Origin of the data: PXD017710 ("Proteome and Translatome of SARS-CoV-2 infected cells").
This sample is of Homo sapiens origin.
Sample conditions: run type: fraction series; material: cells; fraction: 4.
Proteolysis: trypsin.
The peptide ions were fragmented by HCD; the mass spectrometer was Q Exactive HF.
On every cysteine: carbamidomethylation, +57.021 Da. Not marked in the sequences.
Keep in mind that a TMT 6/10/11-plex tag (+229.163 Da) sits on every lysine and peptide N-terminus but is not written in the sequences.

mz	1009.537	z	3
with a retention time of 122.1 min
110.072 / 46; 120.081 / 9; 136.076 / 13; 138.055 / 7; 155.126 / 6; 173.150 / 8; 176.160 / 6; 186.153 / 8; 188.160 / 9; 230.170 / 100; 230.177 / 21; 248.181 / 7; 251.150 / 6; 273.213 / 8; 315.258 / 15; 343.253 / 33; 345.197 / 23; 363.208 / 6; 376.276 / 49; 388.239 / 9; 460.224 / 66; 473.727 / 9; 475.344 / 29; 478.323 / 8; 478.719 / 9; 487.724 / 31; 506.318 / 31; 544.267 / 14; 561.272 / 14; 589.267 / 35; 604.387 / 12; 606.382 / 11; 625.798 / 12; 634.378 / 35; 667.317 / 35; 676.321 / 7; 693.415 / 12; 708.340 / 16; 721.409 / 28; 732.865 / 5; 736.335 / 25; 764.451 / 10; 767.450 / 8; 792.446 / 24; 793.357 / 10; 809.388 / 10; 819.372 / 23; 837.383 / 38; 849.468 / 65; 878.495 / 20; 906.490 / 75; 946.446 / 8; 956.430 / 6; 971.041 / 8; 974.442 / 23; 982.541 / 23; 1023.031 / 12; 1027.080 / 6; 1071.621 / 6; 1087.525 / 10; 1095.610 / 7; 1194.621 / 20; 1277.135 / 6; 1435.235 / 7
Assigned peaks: 376.276 is y(1), 475.344 is y(2), 604.387 is y(3), 767.450 is y(4), 982.541 is y(6), 1194.621 is y(8), 1027.080 is y(15)^2, 1095.610 is y(16)^2, 345.197 is b(1), 460.224 is b(2), 589.267 is b(3), 736.335 is b(4), 837.383 is b(5), 974.442 is b(6), 487.724 is b(6)^2, 1087.525 is b(7), 544.267 is b(7)^2, 625.798 is b(8)^2, 676.321 is b(9)^2, 732.865 is b(10)^2, 1023.031 is b(15)^2, 819.372 is b(5)-H2O, 956.430 is b(6)-H2O, 478.719 is b(6)-H2O^2, 667.317 is b(9)-H2O^2, 561.272 is a(3), 708.340 is a(4), 809.388 is a(5), 946.446 is a(6), 251.150 is int. HL, 110.072 is immonium H, 120.081 is immonium F, 136.076 is immonium Y, 230.170 is cleaved tag
Top hit: DDEFTHLYTLIVRPDNTYEVK [0.99]
Molecular formula: C132[13C]8H214N30[15N]2O42 | Calculated monoisotopic mass: 3025.5802 Da | Share of listed intensity explained: 60% | Backbone bonds with an ion: 16 of 20 | Species: Homo sapiens | Order not shown by the fragments: I11-R13, P14-D15, N16-T17